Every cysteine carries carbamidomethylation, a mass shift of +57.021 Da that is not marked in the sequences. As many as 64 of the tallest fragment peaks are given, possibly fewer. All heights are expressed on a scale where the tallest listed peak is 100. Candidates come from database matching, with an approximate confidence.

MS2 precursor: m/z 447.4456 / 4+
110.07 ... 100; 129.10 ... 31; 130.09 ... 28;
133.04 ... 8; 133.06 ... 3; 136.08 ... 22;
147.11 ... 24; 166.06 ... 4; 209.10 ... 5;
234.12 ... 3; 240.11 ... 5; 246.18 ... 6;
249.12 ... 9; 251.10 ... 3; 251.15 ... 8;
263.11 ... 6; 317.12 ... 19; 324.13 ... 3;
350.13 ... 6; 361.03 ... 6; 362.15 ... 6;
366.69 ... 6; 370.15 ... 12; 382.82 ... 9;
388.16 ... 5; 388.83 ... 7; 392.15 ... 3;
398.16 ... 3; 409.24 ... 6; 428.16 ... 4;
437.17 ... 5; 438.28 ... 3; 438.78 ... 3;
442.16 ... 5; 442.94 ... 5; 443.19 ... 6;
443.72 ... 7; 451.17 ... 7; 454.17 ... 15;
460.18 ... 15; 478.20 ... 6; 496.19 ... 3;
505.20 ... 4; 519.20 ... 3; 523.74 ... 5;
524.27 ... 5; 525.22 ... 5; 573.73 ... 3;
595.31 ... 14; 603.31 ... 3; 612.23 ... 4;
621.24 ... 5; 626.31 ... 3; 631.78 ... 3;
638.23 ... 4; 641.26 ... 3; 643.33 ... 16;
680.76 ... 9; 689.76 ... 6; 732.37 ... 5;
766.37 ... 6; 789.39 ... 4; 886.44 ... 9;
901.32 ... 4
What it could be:
1. H(ox)YAHTDCPGHADYVK	0.75
Neutral mass: 1785.753 Da
Interpreted peaks:
110.07 ... 100 <immonium H>; 129.10 ... 31 <y1-H2O>; 130.09 ... 28 <y1-NH3>;
133.04 ... 8 <immonium C(cam)>; 133.06 ... 3 <none>; 136.08 ... 22 <immonium Y>;
147.11 ... 24 <y1>; 166.06 ... 4 <none>; 209.10 ... 5 <int AH>;
234.12 ... 3 <none>; 240.11 ... 5 <none>; 246.18 ... 6 <y2>;
249.12 ... 9 <none>; 251.10 ... 3 <none>; 251.15 ... 8 <none>;
263.11 ... 6 <b4++>; 317.12 ... 19 <b2>; 324.13 ... 3 <int HAD>;
350.13 ... 6 <int ADY>; 361.03 ... 6 <none>; 362.15 ... 6 <b6-H2O++>;
366.69 ... 6 <y6++>; 370.15 ... 12 <b3-H2O>; 382.82 ... 9 <none>;
388.16 ... 5 <b3>; 388.83 ... 7 <none>; 392.15 ... 3 <none>;
398.16 ... 3 <b10+++>; 409.24 ... 6 <y3>; 428.16 ... 4 <none>;
437.17 ... 5 <none>; 438.28 ... 3 <none>; 438.78 ... 3 <none>;
442.16 ... 5 <b7-H2O++>; 442.94 ... 5 <p-H2O++++>; 443.19 ... 6 <p-H2O++++ isotope>;
443.72 ... 7 <y8++>; 451.17 ... 7 <b7++>; 454.17 ... 15 <none>;
460.18 ... 15 <b12+++>; 478.20 ... 6 <int PGHAD>; 496.19 ... 3 <none>;
505.20 ... 4 <none>; 519.20 ... 3 <b9-H2O++>; 523.74 ... 5 <y9++>;
524.27 ... 5 <y4>; 525.22 ... 5 <b4>; 573.73 ... 3 <none>;
595.31 ... 14 <y5>; 603.31 ... 3 <none>; 612.23 ... 4 <none>;
621.24 ... 5 <none>; 626.31 ... 3 <none>; 631.78 ... 3 <y11++>;
638.23 ... 4 <none>; 641.26 ... 3 <int PGHADY>; 643.33 ... 16 <none>;
680.76 ... 9 <b12-H2O++>; 689.76 ... 6 <b12++>; 732.37 ... 5 <y6>;
766.37 ... 6 <none>; 789.39 ... 4 <y7>; 886.44 ... 9 <y8>;
901.32 ... 4 <b7>

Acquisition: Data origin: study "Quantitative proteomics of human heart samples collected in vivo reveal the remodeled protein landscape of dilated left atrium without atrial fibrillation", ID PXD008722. The sample was sourced from Homo sapiens. Recorded for this sample: material: right atrium biopsy; clinical group: mitral valve regurgitation; fraction: 7. Digestion was done with trypsin. The peptide ions were fragmented by HCD; the mass spectrometer was Q Exactive.